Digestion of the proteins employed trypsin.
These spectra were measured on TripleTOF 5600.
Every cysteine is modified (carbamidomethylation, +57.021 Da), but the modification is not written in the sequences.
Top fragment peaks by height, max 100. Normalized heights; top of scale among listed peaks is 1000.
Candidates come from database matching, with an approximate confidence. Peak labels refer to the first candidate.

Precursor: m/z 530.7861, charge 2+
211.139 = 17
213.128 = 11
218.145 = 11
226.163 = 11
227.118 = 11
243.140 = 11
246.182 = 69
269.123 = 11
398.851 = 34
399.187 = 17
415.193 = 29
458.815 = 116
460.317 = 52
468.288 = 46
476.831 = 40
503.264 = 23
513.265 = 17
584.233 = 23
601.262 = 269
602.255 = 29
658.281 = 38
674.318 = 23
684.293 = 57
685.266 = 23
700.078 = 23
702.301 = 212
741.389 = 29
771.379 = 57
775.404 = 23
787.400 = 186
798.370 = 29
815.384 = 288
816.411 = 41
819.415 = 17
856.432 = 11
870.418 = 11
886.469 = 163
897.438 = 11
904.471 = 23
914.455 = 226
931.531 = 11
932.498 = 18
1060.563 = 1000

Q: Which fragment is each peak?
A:
y2	246.182
y4	460.317
y8	904.471
b3	415.193
b5	601.262
b6	702.301
b7	815.384
b8	914.455
y8-H2O	886.469
b2-NH3	269.123
b5-NH3	584.233
b6-H2O	684.293
b6-NH3	685.266
b7-NH3	798.370
b7-H2O++	399.187
b8-NH3	897.438
a7	787.400
precursor	1060.563

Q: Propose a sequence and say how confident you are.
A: REEADTLVK (prob. 99%)

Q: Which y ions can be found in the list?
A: y2, y4 and y8.